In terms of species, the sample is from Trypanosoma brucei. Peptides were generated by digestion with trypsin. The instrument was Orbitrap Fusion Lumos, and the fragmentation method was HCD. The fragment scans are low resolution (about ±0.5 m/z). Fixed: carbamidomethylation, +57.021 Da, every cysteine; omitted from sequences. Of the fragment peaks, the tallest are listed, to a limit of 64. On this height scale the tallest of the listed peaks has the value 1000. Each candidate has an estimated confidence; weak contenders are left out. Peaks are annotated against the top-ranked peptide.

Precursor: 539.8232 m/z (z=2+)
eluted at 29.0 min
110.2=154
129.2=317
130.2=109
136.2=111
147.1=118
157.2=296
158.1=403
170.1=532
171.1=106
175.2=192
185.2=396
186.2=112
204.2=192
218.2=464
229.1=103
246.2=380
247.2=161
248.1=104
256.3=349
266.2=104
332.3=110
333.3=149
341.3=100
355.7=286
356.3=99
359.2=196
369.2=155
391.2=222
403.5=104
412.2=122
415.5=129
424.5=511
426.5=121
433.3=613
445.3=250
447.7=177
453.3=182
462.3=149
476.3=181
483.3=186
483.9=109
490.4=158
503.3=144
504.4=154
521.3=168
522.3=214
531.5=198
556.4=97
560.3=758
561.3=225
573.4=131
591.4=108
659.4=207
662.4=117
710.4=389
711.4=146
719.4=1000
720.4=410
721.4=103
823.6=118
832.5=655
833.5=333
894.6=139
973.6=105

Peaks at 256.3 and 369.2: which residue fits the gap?
The gap comes to 112.9. The residue that fits is leucine or isoleucine (L/I), residue mass 113.1.

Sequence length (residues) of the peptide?
It has 10 residues.

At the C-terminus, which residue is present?
Residue: lysine (K).

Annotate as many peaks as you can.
[(110.2, "Imm-H"), (129.2, "y1-H2O"), (147.1, "y1"), (157.2, "a2"), (185.2, "b2"), (204.2, "y2"), (256.3, "b3"), (332.3, "y3"), (341.3, "a4"), (369.2, "b4"), (445.3, "y4"), (483.3, "y9 2+"), (556.4, "y5-NH3"), (573.4, "y5"), (710.4, "y6"), (711.4, "y6 isotope"), (823.6, "y7"), (894.6, "y8")]

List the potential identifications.
1. LAAIHQLQGK (near certain, 99%)